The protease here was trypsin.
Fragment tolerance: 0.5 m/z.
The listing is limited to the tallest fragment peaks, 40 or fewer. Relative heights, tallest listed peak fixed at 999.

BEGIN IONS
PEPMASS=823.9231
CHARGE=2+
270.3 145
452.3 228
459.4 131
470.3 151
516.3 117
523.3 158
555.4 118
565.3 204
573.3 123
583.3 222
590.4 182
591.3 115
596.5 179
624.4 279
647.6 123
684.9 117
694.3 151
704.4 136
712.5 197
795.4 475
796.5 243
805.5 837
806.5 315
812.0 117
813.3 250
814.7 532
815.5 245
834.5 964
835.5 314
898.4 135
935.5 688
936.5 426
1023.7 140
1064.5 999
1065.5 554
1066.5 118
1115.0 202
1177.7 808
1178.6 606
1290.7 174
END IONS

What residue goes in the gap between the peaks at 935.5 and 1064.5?
The difference is 129.0, which corresponds to glutamate (E), residue mass 129.0.

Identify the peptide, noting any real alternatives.
PDGSIIETPITSNFR (secure)

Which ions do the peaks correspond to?
270.3 [b3]; 452.3 [b5-H2O]; 459.4 [y8-H2O^2+]; 470.3 [b5]; 523.3 [y4]; 555.4 [a6]; 565.3 [b6-H2O]; 583.3 [b6]; 624.4 [y5]; 694.3 [b7-H2O]; 712.5 [b7]; 795.4 [b8-H2O]; 796.5 [b8-H2O 13C]; 813.3 [b8]; 814.7 [precursor-H2O^2+]; 834.5 [y7]; 835.5 [y7 13C]; 935.5 [y8]; 936.5 [y8 13C]; 1023.7 [b10]; 1064.5 [y9]; 1065.5 [y9 13C]; 1177.7 [y10]; 1178.6 [y10 13C]; 1290.7 [y11]

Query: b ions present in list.
b3, b5, b6, b7, b8 and b10.

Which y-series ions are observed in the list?
y4, y5, y7, y8, y9, y10 and y11.